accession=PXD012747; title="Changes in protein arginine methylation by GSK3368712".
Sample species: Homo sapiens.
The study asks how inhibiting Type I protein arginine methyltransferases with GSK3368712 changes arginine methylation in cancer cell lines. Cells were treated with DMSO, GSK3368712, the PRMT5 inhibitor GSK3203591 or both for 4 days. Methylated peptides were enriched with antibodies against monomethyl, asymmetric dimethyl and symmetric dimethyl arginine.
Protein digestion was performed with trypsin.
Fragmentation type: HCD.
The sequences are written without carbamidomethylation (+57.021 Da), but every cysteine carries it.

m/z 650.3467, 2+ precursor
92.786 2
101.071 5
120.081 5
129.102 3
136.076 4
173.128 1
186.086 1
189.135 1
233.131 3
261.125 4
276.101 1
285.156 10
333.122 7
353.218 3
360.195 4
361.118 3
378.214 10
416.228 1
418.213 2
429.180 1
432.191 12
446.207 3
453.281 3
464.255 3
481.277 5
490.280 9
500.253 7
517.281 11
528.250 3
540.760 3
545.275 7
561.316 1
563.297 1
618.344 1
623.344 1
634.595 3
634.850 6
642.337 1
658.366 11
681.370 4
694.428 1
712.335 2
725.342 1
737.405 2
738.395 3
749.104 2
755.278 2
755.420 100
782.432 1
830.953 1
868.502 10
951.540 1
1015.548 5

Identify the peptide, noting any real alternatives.
1. VGQM(+15.99)LPPAPGFR(+14.02) 0.99

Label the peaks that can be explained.
101.071 [imm Q], 120.081 [imm F], 129.102 [a_2], 186.086 [int(GQ)], 189.135 [y_1], 233.131 [int(M(+15.99)L-CO)], 261.125 [int(M(+15.99)L)], 276.101 [int(QM(+15.99))], 285.156 [b_3], 333.122 [int(GQM(+15.99))], 378.214 [y_7^2], 432.191 [b_4], 446.207 [int(GQM(+15.99)L)], 481.277 [b_5-CH4SO], 490.280 [y_4], 517.281 [a_5], 528.250 [b_5-NH3], 545.275 [b_5], 561.316 [y_5], 618.344 [prec-CH4SO^2], 658.366 [y_6], 738.395 [y_7-NH3], 755.420 [y_7], 868.502 [y_8], 951.540 [y_9-CH4SO], 1015.548 [y_9]

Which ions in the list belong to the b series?
b3, b4 and b5.

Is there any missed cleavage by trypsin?
Zero missed sites.